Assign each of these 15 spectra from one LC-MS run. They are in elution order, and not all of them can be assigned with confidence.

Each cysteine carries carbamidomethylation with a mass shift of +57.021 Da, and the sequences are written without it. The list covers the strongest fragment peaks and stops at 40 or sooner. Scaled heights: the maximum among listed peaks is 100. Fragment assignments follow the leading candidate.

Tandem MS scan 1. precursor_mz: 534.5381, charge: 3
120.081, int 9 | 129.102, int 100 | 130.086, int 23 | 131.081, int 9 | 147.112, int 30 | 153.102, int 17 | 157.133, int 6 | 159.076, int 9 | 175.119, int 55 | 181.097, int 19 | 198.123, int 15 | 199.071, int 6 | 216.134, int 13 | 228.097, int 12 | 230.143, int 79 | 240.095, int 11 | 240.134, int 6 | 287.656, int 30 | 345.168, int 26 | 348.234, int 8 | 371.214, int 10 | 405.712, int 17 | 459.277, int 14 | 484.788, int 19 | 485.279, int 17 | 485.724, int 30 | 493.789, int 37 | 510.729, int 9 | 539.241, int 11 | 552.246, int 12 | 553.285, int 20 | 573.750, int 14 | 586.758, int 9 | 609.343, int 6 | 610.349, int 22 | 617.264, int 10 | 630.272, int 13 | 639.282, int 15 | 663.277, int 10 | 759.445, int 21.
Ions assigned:
120.081  F immonium
175.119  y1
198.123  b2-H2O
216.134  b2
230.143  y4²⁺
287.656  y5²⁺
345.168  y6²⁺
371.214  y3-NH3
459.277  y4
510.729  y9-H3PO4²⁺
Call: KSS(ph)TS(ph)FDDDAGRR
ID confidence: 50%
Close rivals: KS(ph)STS(ph)FDDDAGRR (25%); KSST(ph)S(ph)FDDDAGRR (15%); KS(ph)S(ph)TSFDDDAGRR (5%)
Protein: Protein piccolo (Pclo, Q9QYX7)
Measured neutral mass: 1600.592 Da

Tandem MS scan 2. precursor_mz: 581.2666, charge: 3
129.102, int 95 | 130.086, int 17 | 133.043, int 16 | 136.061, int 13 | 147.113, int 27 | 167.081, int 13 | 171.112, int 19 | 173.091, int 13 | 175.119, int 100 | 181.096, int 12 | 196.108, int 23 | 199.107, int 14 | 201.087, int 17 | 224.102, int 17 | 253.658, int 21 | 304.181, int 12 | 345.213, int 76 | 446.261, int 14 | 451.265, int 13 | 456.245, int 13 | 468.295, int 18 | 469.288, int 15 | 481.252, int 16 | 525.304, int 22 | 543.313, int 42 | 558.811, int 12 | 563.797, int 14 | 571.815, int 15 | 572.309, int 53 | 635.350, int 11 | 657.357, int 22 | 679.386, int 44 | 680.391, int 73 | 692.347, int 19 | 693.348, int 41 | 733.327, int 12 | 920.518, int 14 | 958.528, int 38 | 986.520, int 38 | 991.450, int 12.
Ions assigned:
129.102  y1-H2O
130.086  y1-NH3
133.043  C(cam) immonium
147.113  y1
345.213  y3
446.261  y4
525.304  y5-H2O
543.313  y5
657.357  y6
733.327  b7-H2O
991.450  y9
Call: KLGSS(ph)PTSSCNPTPTK
ID confidence: 55%
Close rivals: KLGS(ph)SPTSSCNPTPTK (20%); KLGSSPT(ph)SSCNPTPTK (10%)
Protein: Cytospin-B (Specc1, Q5SXY1)
Measured neutral mass: 1740.778 Da

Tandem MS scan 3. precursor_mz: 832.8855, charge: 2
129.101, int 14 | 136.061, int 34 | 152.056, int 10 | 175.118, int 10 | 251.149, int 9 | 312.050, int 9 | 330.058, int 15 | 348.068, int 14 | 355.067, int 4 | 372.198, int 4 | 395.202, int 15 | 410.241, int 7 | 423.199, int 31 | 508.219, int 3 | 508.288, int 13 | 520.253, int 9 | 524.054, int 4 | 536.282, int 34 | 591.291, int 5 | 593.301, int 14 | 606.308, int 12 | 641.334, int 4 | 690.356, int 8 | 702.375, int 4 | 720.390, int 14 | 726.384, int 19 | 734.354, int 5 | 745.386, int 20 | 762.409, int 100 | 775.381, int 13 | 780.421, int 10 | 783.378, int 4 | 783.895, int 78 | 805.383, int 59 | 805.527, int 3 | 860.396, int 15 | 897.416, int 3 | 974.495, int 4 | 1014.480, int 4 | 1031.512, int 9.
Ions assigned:
175.118  y1
251.149  HL internal
372.198  y3-H3PO4
395.202  a4
423.199  b4
508.288  a5
520.253  b10²⁺
536.282  b5
593.301  b6
641.334  y11-H3PO4²⁺
690.356  b7
726.384  y13-H3PO4²⁺
762.409  y6-H3PO4
775.381  y13²⁺
783.895  p-H3PO4²⁺
805.383  b8
860.396  y6
974.495  y8-H3PO4
1031.512  y9-H3PO4
Call: DVAHLGPDPHRQS(ph)R
ID confidence: 99%
Modified residues: phosphorylation on S13
Calculated monoisotopic mass: 1663.7580 Da
Mass error: -0.9 ppm
Protein: Dihydropyrimidinase-related protein 2 (Dpysl2, A0AAQ4VMY7)
Measured neutral mass: 1663.756 Da

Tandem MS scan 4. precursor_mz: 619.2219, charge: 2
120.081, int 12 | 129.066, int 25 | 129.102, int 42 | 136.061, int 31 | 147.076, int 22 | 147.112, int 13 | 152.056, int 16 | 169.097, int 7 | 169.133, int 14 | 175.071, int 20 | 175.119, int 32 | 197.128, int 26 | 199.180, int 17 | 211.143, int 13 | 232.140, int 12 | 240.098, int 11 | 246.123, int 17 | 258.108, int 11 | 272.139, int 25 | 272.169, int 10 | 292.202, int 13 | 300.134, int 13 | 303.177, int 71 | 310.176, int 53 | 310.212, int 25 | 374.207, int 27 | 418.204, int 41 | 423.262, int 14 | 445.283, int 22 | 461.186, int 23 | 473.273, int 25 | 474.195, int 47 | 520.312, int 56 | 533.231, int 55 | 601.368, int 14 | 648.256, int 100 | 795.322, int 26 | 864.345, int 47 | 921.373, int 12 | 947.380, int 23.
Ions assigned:
120.081  F immonium
129.066  AG internal
147.076  a2
175.071  b2
175.119  y1
232.140  y2
258.108  b3-H2O
303.177  y3
418.204  y4
533.231  y5
648.256  y6
795.322  y7
864.345  y8-H3PO4
Call: SSTS(ph)FDDDAGR
ID confidence: 95%
Close rivals: SST(ph)SFDDDAGR (5%)
Modified residues: phosphorylation on S4
Calculated monoisotopic mass: 1236.4296 Da
Mass error: -0.3 ppm
Protein: Protein piccolo (Pclo, Q9QYX7)
Measured neutral mass: 1236.429 Da

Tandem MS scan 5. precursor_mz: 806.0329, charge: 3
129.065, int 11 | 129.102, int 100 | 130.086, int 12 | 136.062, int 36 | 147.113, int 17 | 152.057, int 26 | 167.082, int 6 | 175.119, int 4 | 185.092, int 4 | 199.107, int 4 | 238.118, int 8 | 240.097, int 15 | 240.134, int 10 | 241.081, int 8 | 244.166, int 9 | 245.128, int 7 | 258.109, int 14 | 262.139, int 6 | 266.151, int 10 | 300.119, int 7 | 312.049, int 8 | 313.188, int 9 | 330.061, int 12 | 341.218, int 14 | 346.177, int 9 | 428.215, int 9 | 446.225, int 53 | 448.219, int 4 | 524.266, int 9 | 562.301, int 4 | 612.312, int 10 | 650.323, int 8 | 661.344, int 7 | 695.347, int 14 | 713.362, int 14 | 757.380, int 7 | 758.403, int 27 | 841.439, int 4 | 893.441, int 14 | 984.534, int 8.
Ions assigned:
129.102  y1-H2O
130.086  y1-NH3
147.113  y1
185.092  b3-NH3²⁺
240.097  b2-H2O
241.081  b2-NH3
258.109  b2
262.139  y2
300.119  PSD internal
313.188  PSK internal
346.177  PFT internal
428.215  y4-H2O
446.225  y4
612.312  b5-H2O
661.344  y6
713.362  b6-H2O
758.403  y7
841.439  y8-H3PO4
Call: EQKPFTPAS(ph)PVQST(ph)PSKPSDK
ID confidence: 25%
Close rivals: EQKPFTPAS(ph)PVQS(ph)TPSKPSDK (15%); EQKPFT(ph)PASPVQST(ph)PSKPSDK (15%); EQKPFT(ph)PAS(ph)PVQSTPSKPSDK (10%)
Measured neutral mass: 2415.077 Da

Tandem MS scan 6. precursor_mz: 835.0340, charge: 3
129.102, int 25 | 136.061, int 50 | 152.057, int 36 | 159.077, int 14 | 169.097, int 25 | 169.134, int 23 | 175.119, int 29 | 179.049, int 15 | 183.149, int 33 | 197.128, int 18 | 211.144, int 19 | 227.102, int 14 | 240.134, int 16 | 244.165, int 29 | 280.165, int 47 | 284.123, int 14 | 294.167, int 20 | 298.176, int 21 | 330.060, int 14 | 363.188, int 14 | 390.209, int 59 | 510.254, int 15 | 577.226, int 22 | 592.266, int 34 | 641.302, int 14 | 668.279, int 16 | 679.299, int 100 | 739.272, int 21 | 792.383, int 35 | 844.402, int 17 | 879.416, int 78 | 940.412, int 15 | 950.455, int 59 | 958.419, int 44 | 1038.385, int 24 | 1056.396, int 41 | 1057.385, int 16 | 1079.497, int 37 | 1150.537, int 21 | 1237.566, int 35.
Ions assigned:
159.077  SA internal
175.119  y1
183.149  PL-CO internal
211.144  PL internal
227.102  EP internal
280.165  PLS-H2O internal
294.167  b2
298.176  PLS internal
363.188  b3-H3PO4
390.209  y3
510.254  b4-H3PO4
577.226  b9²⁺
592.266  y5
641.302  b5-H3PO4
668.279  b11-H2O²⁺
679.299  y6
739.272  b5
792.383  y7
879.416  y8
950.455  y9
958.419  b8-H3PO4
1038.385  b8-H2O
1056.396  b8
1079.497  y10
1150.537  y11
1237.566  y12
Call: RHS(ph)FMSTEPLSAEASLSSDSQR
ID confidence: 98%
Modified residues: phosphorylation on S3
Calculated monoisotopic mass: 2502.0846 Da
Mass error: -1.8 ppm
Protein: RUN domain-containing protein 3A (Rundc3a, O08576)
Measured neutral mass: 2502.080 Da

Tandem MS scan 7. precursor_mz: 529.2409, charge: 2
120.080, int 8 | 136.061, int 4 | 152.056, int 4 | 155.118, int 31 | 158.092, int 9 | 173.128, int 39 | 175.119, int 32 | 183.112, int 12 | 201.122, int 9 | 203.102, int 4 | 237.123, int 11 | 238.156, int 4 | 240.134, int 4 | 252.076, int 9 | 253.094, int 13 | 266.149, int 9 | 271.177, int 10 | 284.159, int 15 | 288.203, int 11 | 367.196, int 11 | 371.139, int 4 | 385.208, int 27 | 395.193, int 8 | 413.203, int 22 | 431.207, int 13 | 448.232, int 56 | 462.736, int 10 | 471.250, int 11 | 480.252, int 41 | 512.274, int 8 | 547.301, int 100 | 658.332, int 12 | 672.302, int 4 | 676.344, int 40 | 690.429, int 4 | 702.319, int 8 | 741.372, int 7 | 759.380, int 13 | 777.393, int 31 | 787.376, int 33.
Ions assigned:
158.092  y1-NH3
175.119  y1
183.112  b2-H3PO4
253.094  a2
271.177  y2-NH3
284.159  b3-H3PO4
288.203  y2
413.203  b4-H3PO4
431.207  y3-NH3
448.232  y3
480.252  p-H3PO4²⁺
512.274  b5-H3PO4
547.301  y4
658.332  y5-H2O
672.302  b6-H3PO4
676.344  y5
759.380  y6-H2O
777.393  y6
Call: S(ph)LTEVCLR
ID confidence: 98%
Modified residues: phosphorylation on S1
Calculated monoisotopic mass: 1056.4675 Da
Mass error: -0.2 ppm
Protein: Proline-rich transmembrane protein 3 (Prrt3, Q6PE13)
Measured neutral mass: 1056.467 Da

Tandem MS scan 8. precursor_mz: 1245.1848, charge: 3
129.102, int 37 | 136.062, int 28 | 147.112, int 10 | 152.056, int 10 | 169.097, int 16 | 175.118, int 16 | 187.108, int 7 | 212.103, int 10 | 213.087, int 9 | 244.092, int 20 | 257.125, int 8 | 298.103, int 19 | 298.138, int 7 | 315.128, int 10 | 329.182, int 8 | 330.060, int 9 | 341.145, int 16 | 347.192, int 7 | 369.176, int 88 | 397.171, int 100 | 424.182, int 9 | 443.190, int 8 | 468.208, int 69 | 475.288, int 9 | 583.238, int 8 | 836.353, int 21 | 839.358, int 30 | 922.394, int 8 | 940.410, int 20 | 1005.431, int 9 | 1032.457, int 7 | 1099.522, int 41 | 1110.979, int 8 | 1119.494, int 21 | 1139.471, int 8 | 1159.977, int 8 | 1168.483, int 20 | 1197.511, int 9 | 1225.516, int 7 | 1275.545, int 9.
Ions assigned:
129.102  y1-H2O
147.112  y1
169.097  PA internal
244.092  DQ internal
257.125  QQ internal
298.103  b3-NH3
298.138  PAE internal
315.128  b3
329.182  y3-H2O
347.192  y3
397.171  b4-NH3
443.190  ADQQ internal
468.208  b5-NH3
475.288  y4
583.238  b6-NH3
839.358  b8-NH3
940.410  b9-NH3
1099.522  y10-H3PO4
1168.483  y21-H3PO4²⁺
1197.511  y10
Call: QADVADQQTTELPAENGETENQS(ph)PAS(ph)EEEKEAK
ID confidence: 55%
Close rivals: QADVADQQTTELPAENGET(ph)ENQSPAS(ph)EEEKEAK (5%)
Measured neutral mass: 3732.533 Da

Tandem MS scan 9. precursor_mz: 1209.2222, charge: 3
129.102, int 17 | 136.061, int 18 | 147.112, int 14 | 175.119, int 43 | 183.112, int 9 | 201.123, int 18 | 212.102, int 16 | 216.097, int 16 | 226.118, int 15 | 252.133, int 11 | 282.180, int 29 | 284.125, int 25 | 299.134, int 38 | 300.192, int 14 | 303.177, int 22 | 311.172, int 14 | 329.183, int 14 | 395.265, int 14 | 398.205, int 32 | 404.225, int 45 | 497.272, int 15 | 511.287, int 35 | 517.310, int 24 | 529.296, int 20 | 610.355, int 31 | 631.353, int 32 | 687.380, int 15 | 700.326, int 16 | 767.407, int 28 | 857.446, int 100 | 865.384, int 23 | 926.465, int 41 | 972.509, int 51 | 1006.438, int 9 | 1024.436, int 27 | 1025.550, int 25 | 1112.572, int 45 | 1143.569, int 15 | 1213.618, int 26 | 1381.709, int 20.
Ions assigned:
175.119  y1
183.112  LS-H2O internal
201.123  LS internal
216.097  SQ internal
226.118  GPA internal
282.180  b3-H2O
284.125  PAD internal
300.192  b3
303.177  y2
311.172  LSQ-H2O internal
329.183  LSQ internal
404.225  y3
511.287  b5-H2O
517.310  y4
529.296  b5
610.355  b6-H2O
631.353  y5
857.446  y7
926.465  y8-H3PO4
1006.438  y8-H2O
1024.436  y8
1112.572  y10-H3PO4
1213.618  y11-H3PO4
1381.709  y13-H3PO4
Call: VLSQTVPSSGTNGVSMPADCTGPATSVS(ph)PENLTQR
ID confidence: 90%
Modified residues: phosphorylation on S28
Calculated monoisotopic mass: 3624.6437 Da
Mass error: +0.3 ppm
Protein: Ran-binding protein 3 (Ranbp3, Q9CT10)
Measured neutral mass: 3624.645 Da

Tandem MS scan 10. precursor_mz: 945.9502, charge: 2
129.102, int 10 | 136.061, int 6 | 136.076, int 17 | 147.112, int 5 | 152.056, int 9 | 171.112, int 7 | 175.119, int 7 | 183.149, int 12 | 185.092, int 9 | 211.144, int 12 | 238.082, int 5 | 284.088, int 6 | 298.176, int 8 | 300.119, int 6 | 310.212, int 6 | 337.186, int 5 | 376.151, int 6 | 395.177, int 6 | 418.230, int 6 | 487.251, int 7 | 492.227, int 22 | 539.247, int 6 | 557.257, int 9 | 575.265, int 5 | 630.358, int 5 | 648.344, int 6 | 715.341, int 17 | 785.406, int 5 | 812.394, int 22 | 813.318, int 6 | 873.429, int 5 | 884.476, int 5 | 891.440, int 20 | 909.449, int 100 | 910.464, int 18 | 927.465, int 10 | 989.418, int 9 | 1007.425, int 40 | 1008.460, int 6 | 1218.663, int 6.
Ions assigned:
129.102  y1-H2O
147.112  y1
171.112  b2
183.149  PI-CO internal
185.092  SP internal
211.144  PI internal
298.176  SPI internal
300.119  DSP internal
310.212  PIV internal
418.230  y4
487.251  y5-H3PO4
557.257  b6-H2O
575.265  b6
715.341  y7-H3PO4
785.406  b8
812.394  y8-H3PO4
813.318  y7
884.476  b9
909.449  y9-H3PO4
989.418  y9-H2O
1007.425  y9
1218.663  y12-H3PO4
Call: GLTTDSPIVPPPMS(ph)PSSK
ID confidence: 95%
Modified residues: phosphorylation on S14
Calculated monoisotopic mass: 1889.8846 Da
Mass error: +0.7 ppm
Protein: Cytoplasmic dynein 1 intermediate chain 2 (Dync1i2, O88487)
Measured neutral mass: 1889.886 Da

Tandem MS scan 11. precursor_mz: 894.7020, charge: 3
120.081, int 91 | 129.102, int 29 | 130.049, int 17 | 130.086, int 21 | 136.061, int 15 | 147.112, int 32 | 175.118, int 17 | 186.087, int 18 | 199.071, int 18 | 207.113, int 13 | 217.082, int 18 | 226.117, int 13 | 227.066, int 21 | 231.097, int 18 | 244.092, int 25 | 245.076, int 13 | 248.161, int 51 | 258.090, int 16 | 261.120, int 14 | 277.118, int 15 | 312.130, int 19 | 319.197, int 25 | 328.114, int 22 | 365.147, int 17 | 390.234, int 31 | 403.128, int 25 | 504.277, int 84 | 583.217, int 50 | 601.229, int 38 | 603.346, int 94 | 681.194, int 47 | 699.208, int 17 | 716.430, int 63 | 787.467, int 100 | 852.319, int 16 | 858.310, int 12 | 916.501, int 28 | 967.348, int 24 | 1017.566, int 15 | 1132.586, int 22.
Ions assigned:
120.081  F immonium
129.102  y1-H2O
130.086  y1-NH3
147.112  y1
186.087  NA internal
199.071  DT-H2O internal
217.082  DT internal
227.066  ED-H2O internal
231.097  TE internal
245.076  ED internal
248.161  y2
258.090  PC internal
277.118  FE internal
319.197  y3
390.234  y4
403.128  b4-H3PO4
504.277  y5
601.229  b6-H3PO4
603.346  y6
681.194  b6-H2O
699.208  b6
716.430  y7
787.467  y8
858.310  b8-H3PO4
916.501  y9
1017.566  y10
1132.586  y11
Call: MSDS(ph)PTPCSGSSFEDTEALVNAATK
ID confidence: 80%
Close rivals: MS(ph)DSPTPCSGSSFEDTEALVNAATK (15%)
Protein: Transforming acidic coiled-coil-containing protein 2 (Tacc2, Q9JJG0)
Measured neutral mass: 2681.084 Da

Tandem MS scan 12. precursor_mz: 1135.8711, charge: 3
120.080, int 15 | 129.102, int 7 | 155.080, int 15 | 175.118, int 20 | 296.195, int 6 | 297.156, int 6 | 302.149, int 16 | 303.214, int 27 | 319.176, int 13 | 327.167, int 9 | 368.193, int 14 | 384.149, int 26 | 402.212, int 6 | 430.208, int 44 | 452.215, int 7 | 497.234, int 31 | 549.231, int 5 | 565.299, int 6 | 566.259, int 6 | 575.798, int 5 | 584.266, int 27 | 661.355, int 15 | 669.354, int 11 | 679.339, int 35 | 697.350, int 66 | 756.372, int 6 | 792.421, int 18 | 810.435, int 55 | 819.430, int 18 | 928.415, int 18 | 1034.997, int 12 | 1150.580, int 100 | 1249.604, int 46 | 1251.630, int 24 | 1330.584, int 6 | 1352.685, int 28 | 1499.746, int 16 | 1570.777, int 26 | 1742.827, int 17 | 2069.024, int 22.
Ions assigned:
120.080  F immonium
155.080  PG internal
175.118  y1
297.156  b4-H3PO4
302.149  PGF internal
303.214  y2
327.167  QPT internal
368.193  b5-H3PO4
430.208  PGFQ internal
497.234  b6-H3PO4
575.798  y11²⁺
584.266  b7-H3PO4
661.355  y6
697.350  b8-H3PO4
810.435  b9-H3PO4
819.430  y8
1034.997  y20²⁺
1150.580  y11
1249.604  y24²⁺
1251.630  y12
1352.685  y13
1499.746  y14
1570.777  y15
1742.827  y17
2069.024  y20
Call: LGGS(ph)AESLIPGFQPTQGDAFTTPSFSAGTAEKR
ID confidence: 65%
Close rivals: LGGSAES(ph)LIPGFQPTQGDAFTTPSFSAGTAEKR (35%)
Protein: AP2-associated protein kinase 1 (Aak1, Q3UHJ0)
Measured neutral mass: 3404.591 Da

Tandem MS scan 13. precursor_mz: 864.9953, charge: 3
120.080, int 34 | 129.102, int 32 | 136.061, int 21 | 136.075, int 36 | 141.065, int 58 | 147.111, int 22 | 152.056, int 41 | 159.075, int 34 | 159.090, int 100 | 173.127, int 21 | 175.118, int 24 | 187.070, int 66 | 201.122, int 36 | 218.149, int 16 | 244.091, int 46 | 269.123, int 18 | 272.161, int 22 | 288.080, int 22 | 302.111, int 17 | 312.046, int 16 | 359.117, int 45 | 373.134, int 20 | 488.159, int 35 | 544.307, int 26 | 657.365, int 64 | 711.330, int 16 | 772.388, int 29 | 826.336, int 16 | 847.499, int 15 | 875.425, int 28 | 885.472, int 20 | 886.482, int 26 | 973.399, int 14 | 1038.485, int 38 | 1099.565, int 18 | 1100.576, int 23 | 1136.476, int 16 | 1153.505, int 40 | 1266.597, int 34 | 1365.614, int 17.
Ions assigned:
120.080  F immonium
129.102  y1-H2O
136.075  Y immonium
147.111  y1
159.075  a2
159.090  W immonium
187.070  b2
201.122  y2-NH3
218.149  y2
244.091  b3
288.080  DGD internal
302.111  DW internal
359.117  b4
373.134  DQE internal
488.159  DDQE internal
544.307  y5-H3PO4
826.336  y7-H3PO4
973.399  y8-H3PO4
Call: ADGDWDDQEVLDYFS(ph)DKES(ph)AK
ID confidence: 90%
Modified residues: phosphorylation on S15 and phosphorylation on S19
Calculated monoisotopic mass: 2591.9619 Da
Mass error: +0.9 ppm
Protein: Bcl-2-associated transcription factor 1 (Bclaf1, Q8K019)
Measured neutral mass: 2591.964 Da

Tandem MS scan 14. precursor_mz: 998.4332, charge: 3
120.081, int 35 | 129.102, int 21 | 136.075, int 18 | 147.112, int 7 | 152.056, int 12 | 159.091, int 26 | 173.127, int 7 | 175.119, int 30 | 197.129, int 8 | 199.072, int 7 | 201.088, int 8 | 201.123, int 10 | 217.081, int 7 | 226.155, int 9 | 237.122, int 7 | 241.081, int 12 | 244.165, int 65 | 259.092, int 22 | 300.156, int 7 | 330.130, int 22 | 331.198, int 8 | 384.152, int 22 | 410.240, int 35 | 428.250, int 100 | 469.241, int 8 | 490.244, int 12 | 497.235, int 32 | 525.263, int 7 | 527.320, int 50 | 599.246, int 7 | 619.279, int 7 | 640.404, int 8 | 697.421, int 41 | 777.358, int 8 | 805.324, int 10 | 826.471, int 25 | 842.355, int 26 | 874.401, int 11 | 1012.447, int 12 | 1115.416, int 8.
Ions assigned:
129.102  y1-H2O
147.112  y1
159.091  W immonium
173.127  IS-CO internal
197.129  VP internal
199.072  SE-H2O internal
201.123  IS internal
217.081  SE internal
226.155  y2-H2O
241.081  EE-H2O internal
244.165  y2
259.092  EE internal
300.156  LEG internal
331.198  y3
384.152  b4-H3PO4
410.240  y4-H2O
428.250  y4
497.235  b5-H3PO4
527.320  y5
599.246  PGWEE internal
640.404  y6
697.421  y7
826.471  y8
842.355  b8-H3PO4
Call: ADQS(ph)ISEEPGWEEEEEELEGIVPSPK
ID confidence: 65%
Close rivals: ADQSIS(ph)EEPGWEEEEEELEGIVPSPK (25%)
Protein: BSD domain-containing protein 1 (Bsdc1, Q80Y55)
Measured neutral mass: 2992.278 Da

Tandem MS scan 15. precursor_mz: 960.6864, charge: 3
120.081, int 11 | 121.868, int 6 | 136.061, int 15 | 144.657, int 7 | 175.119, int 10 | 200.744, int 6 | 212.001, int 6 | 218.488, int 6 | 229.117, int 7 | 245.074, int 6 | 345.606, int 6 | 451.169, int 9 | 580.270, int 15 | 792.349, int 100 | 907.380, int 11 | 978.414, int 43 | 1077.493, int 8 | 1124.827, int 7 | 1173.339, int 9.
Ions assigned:
120.081  F immonium
175.119  y1
229.117  LD internal
580.270  y4
792.349  y6
907.380  y7
978.414  y8
1077.493  y9
Call: DFSS(ph)QDS(ph)FDDELDAAVADPDEFER
ID confidence: 30%
Close rivals: DFS(ph)S(ph)QDSFDDELDAAVADPDEFER (30%); DFS(ph)SQDS(ph)FDDELDAAVADPDEFER (30%)
Protein: Cytosolic phospholipase A2 (Pla2g4a, P47713)
Measured neutral mass: 2879.037 Da

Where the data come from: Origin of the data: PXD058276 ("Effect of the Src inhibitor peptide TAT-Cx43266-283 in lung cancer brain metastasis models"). Origin (species): Mus musculus. Lysis in 8 M urea/HEPES with phosphatase inhibitors, reduction with DTT, alkylation with iodoacetamide, immobilized trypsin digestion, AssayMAP Bravo desalting and TiO2 phosphopeptide enrichment; LC-MS/MS on a Q Exactive. Conditions of this sample: extract: phosphopeptides (titanium dioxide enrichment). Proteolysis: trypsin. Mass spectrometer used: Q Exactive.